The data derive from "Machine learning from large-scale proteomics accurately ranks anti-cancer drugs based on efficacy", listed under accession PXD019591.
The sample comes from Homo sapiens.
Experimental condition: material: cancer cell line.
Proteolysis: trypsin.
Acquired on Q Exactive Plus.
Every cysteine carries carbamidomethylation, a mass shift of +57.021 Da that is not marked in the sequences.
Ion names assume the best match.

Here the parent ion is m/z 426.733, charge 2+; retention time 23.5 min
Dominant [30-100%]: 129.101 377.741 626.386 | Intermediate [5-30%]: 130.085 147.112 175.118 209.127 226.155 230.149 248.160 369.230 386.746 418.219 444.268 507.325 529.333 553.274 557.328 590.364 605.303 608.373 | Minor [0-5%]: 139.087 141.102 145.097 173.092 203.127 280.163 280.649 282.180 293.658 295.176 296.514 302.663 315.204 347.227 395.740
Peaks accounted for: 147.112 -> y1+ +K, 248.160 -> y2+ +T, 347.227 -> y3+ +V, 226.155 -> b2+ +KP, 605.303 -> b5+ +S[+79.9663]IV, 129.101 -> y1-H2O+, 130.085 -> y1-NH3+, 230.149 -> y2-H2O+, 529.333 -> y5-H3PO4+, 626.386 -> y6-H3PO4+, 209.127 -> b2-NH3+, 295.176 -> b3-H3PO4+, 507.325 -> b5-H3PO4+, 608.373 -> b6-H3PO4+, 377.741 -> p-H3PO4++, 418.219 -> p-NH3++
Proposed sequence: KPS[+79.9663]IVTK
Confidence in the match: secure, 99%
Other candidates: none close
Modifications: phosphorylation on S3
Calculated mass: 851.4518 Da
Matched intensity: 74%
Bond coverage: 4 of 6
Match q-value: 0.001
From protein: Transcriptional regulator ATRX (ATRX, P46100)
Position in protein: 82-88
Species: Homo sapiens